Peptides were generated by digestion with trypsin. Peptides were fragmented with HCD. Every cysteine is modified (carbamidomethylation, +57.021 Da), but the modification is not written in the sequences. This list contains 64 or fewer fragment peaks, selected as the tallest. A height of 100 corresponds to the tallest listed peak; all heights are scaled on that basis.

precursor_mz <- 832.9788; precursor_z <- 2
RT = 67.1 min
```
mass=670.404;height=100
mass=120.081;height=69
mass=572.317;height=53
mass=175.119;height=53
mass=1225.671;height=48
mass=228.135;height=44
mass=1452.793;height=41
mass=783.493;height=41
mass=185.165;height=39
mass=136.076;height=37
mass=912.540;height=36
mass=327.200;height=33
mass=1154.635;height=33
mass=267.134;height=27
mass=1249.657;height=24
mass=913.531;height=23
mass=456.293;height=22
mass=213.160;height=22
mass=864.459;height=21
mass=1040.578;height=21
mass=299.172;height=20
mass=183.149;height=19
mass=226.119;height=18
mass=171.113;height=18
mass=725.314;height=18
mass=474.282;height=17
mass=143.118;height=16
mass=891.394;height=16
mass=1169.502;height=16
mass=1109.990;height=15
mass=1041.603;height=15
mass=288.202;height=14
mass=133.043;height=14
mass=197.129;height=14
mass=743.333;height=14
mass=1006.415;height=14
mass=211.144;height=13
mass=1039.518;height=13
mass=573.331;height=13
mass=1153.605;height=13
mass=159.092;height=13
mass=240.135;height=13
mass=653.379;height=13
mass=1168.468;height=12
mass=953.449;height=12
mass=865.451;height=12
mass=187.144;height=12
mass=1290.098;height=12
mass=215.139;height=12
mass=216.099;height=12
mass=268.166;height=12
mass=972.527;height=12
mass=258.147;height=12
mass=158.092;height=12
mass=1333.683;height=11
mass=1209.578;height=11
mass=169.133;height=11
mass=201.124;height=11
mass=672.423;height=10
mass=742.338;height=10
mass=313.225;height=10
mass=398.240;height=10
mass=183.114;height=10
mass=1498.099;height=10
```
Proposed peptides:
1. VIGGLANQEIPVWLR, probability 99%
Elemental formula: C77H125N21O20; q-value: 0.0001; Precursor neutral mass: 1663.943 Da; Residues the ladder does not order: V1-I2, P11-V12
Interpreted peaks: internal IG-CO 143.118; y1-NH3 158.092; Imm-W 159.092; internal PV-CO 169.133; internal IG 171.113; y1 175.119; internal IP-CO 183.149; a2 185.165; internal PV 197.129; internal IP 211.144; b2 213.160; internal IGG 228.135; y2 288.202; internal LAN 299.172; b4 327.200; y3 474.282; y5-NH3 653.379; y5 670.404; y6 783.493; b9-H2O 864.459; b9-NH3 865.451; y7 912.540; y8 1040.578; y9 1154.635; y10 1225.671; y13 1452.793